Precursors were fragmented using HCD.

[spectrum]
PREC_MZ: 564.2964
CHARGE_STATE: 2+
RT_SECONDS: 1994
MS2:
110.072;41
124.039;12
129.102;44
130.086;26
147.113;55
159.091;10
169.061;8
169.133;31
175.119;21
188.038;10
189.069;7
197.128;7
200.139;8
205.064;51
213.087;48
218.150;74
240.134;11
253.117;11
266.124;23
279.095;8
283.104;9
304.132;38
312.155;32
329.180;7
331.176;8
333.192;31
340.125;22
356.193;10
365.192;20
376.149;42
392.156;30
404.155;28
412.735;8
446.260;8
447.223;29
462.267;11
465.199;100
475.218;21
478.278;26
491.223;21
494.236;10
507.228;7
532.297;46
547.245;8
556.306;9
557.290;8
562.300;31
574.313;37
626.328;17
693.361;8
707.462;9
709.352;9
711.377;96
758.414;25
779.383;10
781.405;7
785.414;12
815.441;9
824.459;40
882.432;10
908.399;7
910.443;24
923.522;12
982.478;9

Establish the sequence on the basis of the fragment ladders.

Precursor: m/z 564.2964; charge: 2+; neutral mass: 1126.578 Da.

We read the y series from the C-terminus, starting from water plus a proton (19.018):
y1 147.113: +128.095 = K
y2 218.150: +71.037 = A
y4 446.260: +228.110 = a gap, perhaps D + L/I, or E + V, or M + P
y5 574.313: +128.053 = Q
y6 711.377: +137.064 = H
y7 824.459: +113.082 = L/I
y8 923.522: +99.063 = V
From the end of the y ladder to the whole peptide (MH+): 204.06 = a gap, perhaps G + M(+15.99)

b ladder from the N-terminus, baseline proton = 1.007:
b2 205.064: +204.057 = a gap, perhaps G + M(+15.99)
b3 304.132: +99.068 = V
b ion 781.405: +477.273 = an unread stretch
b ion 910.443: +129.038 = E
From the final b ion to the full peptide (MH+, water subtracted): 199.13 = a gap, perhaps A + K

Joining the ladders at b 781.405 and y 446.260: 99.07 = V

Result: {204.057}VLHQVEAK, incomplete where a mass is shown. Mass does not tell L from I, so L stands for either.

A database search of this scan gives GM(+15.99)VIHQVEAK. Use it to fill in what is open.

Gap 204.057 -> GM(+15.99) (204.057)
Peptide mass: 1126.580 Da (calculated).

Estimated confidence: 99%
Fragment matches: immonium H = 110.072, y1-H2O = 129.102, y1-NH3 = 130.086, y1 = 147.113, y2-H2O = 200.139, b2 = 205.064, y2 = 218.150, b3-CH4SO = 240.134, b3 = 304.132, y3-H2O = 329.180, y6^2+ = 356.193, internal-HQV = 365.192, y7^2+ = 412.735, y4 = 446.260, y8^2+ = 462.267, internal-VIHQ = 478.278, internal-HQVE = 494.236, prec-CH4SO^2+ = 532.297, y5-H2O = 556.306, y5-NH3 = 557.290, y5 = 574.313, y6-H2O = 693.361, y6 = 711.377, b7 = 781.405, y7 = 824.459, b8 = 910.443, y8 = 923.522